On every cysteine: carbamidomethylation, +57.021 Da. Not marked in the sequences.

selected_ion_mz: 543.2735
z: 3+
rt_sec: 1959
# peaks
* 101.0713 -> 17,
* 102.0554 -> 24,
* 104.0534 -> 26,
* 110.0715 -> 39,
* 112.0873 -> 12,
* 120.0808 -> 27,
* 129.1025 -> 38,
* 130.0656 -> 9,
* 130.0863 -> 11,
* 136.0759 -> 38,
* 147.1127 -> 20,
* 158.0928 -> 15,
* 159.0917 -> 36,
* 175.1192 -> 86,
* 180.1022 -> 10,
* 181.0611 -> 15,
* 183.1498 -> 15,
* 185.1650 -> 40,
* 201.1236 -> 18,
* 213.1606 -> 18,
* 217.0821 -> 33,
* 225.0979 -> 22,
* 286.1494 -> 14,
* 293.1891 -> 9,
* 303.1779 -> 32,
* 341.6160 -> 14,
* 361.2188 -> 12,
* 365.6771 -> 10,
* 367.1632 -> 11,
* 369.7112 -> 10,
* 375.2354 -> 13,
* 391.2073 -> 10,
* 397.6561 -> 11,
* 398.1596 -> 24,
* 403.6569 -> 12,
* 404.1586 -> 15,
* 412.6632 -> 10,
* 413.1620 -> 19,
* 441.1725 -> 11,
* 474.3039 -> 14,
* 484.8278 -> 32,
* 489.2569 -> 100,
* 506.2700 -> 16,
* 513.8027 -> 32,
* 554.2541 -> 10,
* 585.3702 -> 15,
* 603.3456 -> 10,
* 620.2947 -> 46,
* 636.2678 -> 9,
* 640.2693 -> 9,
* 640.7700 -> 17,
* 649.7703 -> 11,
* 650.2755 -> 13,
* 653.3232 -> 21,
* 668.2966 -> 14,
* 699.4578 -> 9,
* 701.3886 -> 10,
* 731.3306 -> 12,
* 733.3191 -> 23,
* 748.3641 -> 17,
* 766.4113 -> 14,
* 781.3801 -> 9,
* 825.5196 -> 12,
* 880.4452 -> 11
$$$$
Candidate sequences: {"VLSHTDLNQMWQR": "99%"}
Elemental formula: C70H110N22O21S
Protein match: Glutaminyl-peptide cyclotransferase (LOC106610795, A0A1S3SNE3)
Measured neutral mass: 1626.799 Da
Residues the ladder does not order: V1-L2, S3-D6
Peak labels: 101.0713 imm. Q, 104.0534 imm. M, 110.0715 imm. H, 112.0873 imm. R-NH3, 158.0928 y1-NH3, 159.0917 imm. W, 175.1192 y1, 185.1650 a2, 201.1236 internal LS, 213.1606 b2, 217.0821 internal TD, 225.0979 internal SH, 286.1494 y2-NH3, 303.1779 y2, 441.1725 internal SHTD, 489.2569 y3, 620.2947 y4, 653.3232 b6, 731.3306 y5-NH3, 748.3641 y5, 766.4113 b7, 880.4452 b8

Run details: Sample: Salmo salar. Sample details: material: blood serum. Peptides were produced with trypsin as the protease. Tandem mass spectra were obtained on Q Exactive by means of HCD fragmentation.